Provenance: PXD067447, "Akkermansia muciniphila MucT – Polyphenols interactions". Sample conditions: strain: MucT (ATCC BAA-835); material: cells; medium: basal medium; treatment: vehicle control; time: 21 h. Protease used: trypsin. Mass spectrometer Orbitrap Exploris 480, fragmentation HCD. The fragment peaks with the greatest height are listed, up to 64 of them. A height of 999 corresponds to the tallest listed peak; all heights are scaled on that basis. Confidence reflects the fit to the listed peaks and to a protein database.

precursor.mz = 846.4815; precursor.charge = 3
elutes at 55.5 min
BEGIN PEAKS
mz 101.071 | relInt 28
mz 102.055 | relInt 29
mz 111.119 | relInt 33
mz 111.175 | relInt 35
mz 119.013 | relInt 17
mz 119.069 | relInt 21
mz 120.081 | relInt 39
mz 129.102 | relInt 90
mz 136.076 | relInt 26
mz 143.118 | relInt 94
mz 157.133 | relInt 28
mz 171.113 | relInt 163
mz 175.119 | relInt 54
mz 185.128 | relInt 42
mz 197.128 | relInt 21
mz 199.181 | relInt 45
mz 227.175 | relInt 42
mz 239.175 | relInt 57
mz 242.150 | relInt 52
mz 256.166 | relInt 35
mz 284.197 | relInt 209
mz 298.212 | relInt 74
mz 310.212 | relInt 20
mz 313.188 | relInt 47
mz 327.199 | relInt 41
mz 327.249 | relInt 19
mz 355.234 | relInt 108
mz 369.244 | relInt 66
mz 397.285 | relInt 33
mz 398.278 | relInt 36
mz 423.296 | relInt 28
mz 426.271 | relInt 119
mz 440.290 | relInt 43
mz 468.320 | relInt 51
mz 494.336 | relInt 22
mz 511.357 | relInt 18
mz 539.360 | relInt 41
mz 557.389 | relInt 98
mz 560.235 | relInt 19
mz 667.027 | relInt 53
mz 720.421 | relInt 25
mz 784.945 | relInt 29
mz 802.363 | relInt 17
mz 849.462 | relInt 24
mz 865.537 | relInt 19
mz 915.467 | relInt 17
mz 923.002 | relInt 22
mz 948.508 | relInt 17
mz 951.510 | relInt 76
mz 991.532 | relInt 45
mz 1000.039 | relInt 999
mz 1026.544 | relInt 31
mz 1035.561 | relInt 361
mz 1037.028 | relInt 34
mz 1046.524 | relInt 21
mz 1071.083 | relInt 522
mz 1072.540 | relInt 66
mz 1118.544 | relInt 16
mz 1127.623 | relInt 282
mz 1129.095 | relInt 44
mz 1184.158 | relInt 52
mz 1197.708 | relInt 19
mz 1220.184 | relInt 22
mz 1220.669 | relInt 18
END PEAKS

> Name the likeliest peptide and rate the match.
VAILAAPGFEEIELMAPLDILRR - 99%

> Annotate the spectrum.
{"102.055": "imm E", "120.081": "imm F", "143.118": "a2", "157.133": "AI-CO internal", "171.113": "b2", "175.119": "y1", "185.128": "AI internal", "199.181": "IL-CO internal", "227.175": "IL internal", "256.166": "LAA internal", "284.197": "b3", "298.212": "AIL internal", "397.285": "b4", "468.320": "b5", "511.357": "a6", "539.360": "b6", "557.389": "y4", "560.235": "PGFEE internal", "720.421": "y12 2+", "784.945": "y13 2+", "849.462": "y14 2+", "865.537": "y7-NH3", "923.002": "y15 2+", "951.510": "y16 2+", "991.532": "y17-NH3 2+", "1000.039": "y17 2+", "1026.544": "y18-H2O 2+", "1035.561": "y18 2+", "1071.083": "y19 2+", "1127.623": "y20 2+", "1184.158": "y21 2+", "1197.708": "y10"}

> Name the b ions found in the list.
b2, b3, b4, b5 and b6.

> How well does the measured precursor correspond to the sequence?
Theoretical m/z 846.4768; mass error +5.5 ppm.

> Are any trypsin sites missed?
Yes: after R22 (1 in all).

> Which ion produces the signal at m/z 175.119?
The peak at m/z 175.119 is y1: the last residue (R), charge 1+.